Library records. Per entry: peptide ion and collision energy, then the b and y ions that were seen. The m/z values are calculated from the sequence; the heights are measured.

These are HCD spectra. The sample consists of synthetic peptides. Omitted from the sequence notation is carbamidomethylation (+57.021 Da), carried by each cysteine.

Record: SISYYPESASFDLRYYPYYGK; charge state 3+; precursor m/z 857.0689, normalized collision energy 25
147.11 1 y1
201.12 21 b2
204.13 4 y2
288.16 11 b3
367.20 4 y3
451.22 6 b4
530.26 1 y4
611.82 4 y9^2
614.28 4 b5
627.31 11 y5
786.38 1 y12^2
790.38 2 y6
821.90 1 y13^2
865.41 6 y14^2
929.94 3 y15^2
953.44 2 y7
978.46 100 y16^2
1059.99 26 y17^2
1109.54 1 y8
1141.53 6 y18^2
1185.04 27 y19^2
1222.63 2 y9
1337.65 1 y10
1571.75 1 y12
1642.79 1 y13

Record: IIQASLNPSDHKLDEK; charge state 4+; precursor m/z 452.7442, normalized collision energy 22
147.11 1 y1
227.18 10 b2
276.16 12 y2
355.23 6 b3
356.85 16 y9^3
385.21 6 y6^2
391.18 1 y3
394.86 5 y10^3
426.27 6 b4
432.56 1 y11^3
442.73 2 y7^2
461.57 1 y12^3
485.25 1 y13^3
486.24 4 y8^2
504.27 2 y4
513.30 14 b5
527.93 7 y14^3
534.77 100 y9^2
565.63 4 y15^3
591.79 29 y10^2
626.39 4 b6
648.33 4 y11^2
691.85 4 y12^2
727.37 4 y13^2
740.43 1 b7
769.42 2 y6
884.45 1 y7
971.48 1 y8

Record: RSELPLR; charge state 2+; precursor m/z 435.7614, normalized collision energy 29
175.12 100 y1
243.64 1 b4^2
244.14 3 b2
288.20 1 y2
292.16 12 b5^2
373.18 27 b3
385.26 12 y3
486.27 76 b4
498.34 31 y4
583.32 4 b5
627.38 13 y5
696.40 63 b6
714.41 49 y6

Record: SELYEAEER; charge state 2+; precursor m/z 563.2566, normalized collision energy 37
175.12 24 y1
217.08 100 b2
304.16 32 y2
330.17 12 b3
398.68 1 y6^2
433.20 7 y3
504.24 41 y4
633.28 57 y5
796.35 74 y6
909.43 43 y7
1038.47 1 y8

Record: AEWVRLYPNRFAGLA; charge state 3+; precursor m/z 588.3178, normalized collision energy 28
201.09 18 b2
203.14 4 y2
260.16 1 y3
321.67 2 b5^2
378.21 2 b6^2
387.17 1 b3
423.24 6 y8^2
459.75 1 b7^2
478.27 1 y5
634.37 1 y6
639.36 5 y11^2
642.34 5 b5
643.34 7 b10^2
688.89 17 y12^2
716.88 2 b11^2
748.41 3 y7
752.40 5 b12^2
755.42 11 b6
780.91 73 b13^2
781.93 100 y13^2
837.45 36 b14^2
845.46 31 y8
846.45 18 y14^2
918.48 7 b7
1008.53 1 y9
1121.61 1 y10

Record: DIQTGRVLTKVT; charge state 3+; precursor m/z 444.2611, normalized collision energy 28
120.07 19 y1
219.13 10 y2
229.12 20 b2
336.18 1 b6^2
347.23 3 y3
357.18 3 b3
437.28 10 y8^2
448.28 6 y4
458.22 1 b4
487.80 43 y9^2
551.83 100 y10^2
556.82 1 b10^2
561.36 1 y5
608.37 2 y11^2
770.42 1 b7
873.55 1 y8
974.60 1 y9